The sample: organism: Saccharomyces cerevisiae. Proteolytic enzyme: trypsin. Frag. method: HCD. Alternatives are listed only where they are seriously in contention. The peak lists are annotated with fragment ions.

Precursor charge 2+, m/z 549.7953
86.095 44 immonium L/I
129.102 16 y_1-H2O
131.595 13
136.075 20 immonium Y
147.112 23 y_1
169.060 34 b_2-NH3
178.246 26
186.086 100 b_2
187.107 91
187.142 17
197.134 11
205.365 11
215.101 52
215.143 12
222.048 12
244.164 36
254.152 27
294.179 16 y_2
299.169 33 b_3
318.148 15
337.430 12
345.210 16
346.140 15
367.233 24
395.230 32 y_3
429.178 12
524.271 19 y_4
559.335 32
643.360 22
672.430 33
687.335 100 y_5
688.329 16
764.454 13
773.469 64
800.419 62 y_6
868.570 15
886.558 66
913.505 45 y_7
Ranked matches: {"ANLLYETFK": "firm"}
Theoretical neutral mass: 1097.5757 Da
Explained intensity: 45%
Order taken from the database: A1-N2